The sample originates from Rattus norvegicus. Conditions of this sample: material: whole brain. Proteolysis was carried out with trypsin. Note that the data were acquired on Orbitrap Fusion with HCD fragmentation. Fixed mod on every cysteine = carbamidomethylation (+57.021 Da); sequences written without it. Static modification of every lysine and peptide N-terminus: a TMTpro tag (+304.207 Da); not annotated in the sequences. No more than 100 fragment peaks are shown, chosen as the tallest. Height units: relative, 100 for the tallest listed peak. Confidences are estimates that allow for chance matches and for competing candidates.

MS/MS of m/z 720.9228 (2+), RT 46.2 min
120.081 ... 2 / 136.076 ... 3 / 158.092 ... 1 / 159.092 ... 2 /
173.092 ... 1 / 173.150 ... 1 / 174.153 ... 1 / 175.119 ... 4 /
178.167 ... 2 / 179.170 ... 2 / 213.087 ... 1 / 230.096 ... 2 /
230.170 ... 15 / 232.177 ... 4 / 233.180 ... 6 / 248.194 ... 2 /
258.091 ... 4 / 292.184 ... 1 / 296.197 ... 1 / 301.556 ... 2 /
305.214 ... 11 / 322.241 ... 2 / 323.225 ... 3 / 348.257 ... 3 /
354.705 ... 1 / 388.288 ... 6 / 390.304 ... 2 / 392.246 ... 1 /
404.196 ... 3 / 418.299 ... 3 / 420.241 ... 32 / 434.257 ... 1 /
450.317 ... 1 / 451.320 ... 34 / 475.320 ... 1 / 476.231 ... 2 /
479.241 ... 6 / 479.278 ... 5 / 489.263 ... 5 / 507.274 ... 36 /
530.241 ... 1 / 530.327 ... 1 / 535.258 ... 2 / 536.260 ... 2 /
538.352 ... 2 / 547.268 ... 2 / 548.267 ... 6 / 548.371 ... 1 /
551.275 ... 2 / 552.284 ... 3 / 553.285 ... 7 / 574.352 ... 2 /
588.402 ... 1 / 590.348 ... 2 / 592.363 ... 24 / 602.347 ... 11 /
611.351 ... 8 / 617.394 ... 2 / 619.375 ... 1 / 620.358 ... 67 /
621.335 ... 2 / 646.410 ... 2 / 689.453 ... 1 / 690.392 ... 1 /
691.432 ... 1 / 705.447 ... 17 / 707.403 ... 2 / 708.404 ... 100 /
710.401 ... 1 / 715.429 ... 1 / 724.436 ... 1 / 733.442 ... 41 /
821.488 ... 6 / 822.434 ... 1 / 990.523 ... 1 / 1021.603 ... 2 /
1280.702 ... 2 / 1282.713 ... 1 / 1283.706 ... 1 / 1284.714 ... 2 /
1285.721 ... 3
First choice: DSLIPCK (confidence 98%)
Modifications: only the fixed ones
Elemental formula: C51[13C]14H111N11[15N]4O18S
Intensity explained: 74%
Bonds covered: 6 of 6
Protein match: MAGUK p55 subfamily member 2 (Mpp2, D3ZAA9)
Location: 241-247
Organism: Rattus norvegicus
Measured neutral mass: 1439.831 Da
Order taken from the database: none
Peak annotations: y1 451.32, y2 611.35, y3 708.40, y4 821.49, y6 1021.60, b1 420.24, b2 507.27, b3 620.36, b4 733.44, b6 990.52, y3-H2O 690.39, b2-H2O 489.26, b3-H2O 602.35, b4-H2O 715.43, a1 392.25, a2 479.28, a3 592.36, a4 705.45, PC-CO internal 230.10, PC internal 258.09, cleaved tag 305.21